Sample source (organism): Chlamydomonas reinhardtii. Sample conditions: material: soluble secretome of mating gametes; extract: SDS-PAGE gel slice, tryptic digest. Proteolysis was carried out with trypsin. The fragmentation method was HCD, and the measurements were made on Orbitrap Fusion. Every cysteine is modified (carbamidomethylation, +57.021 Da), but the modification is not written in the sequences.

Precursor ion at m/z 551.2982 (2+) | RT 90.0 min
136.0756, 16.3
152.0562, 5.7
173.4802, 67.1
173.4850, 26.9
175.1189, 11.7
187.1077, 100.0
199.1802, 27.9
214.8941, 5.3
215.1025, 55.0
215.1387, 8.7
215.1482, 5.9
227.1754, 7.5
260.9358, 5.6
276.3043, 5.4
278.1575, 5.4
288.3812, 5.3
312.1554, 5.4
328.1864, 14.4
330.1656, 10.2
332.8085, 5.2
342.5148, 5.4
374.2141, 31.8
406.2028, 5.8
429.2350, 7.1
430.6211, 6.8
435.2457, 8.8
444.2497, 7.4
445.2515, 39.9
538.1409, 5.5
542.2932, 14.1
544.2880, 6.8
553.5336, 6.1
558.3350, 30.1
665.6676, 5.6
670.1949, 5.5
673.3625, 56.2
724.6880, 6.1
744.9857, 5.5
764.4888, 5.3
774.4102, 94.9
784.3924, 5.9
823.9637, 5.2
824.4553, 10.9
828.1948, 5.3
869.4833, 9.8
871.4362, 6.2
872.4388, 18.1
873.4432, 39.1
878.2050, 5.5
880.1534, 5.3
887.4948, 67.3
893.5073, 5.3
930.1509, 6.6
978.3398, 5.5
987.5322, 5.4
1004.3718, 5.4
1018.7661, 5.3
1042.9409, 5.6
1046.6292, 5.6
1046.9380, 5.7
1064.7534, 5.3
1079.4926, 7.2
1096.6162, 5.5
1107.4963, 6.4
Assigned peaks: y1 +R 175.1189, y4 +GAA 374.2141, y5 +A 445.2515, y6 +L 558.3350, y7 +D 673.3625, y8 +T 774.4102, y9 +L 887.4948, y9++ 444.2497, b2 +DV 215.1025, b3 +L 328.1864, b4 +T 429.2350, y9-H2O 869.4833, y9-H2O++ 435.2457, a2 187.1077, parent-H2O++ 542.2932, internal LT 215.1387, internal LTD-H2O 312.1554, internal LTD 330.1656
Best match: DVLTDLAGAAR, probability 99%
PTMs: none
Elemental formula: C46H80N14O17
Share of listed intensity explained: 57%
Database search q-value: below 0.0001
Measured neutral mass: 1100.582 Da
Order not shown by the fragments: D1-V2, G8-A10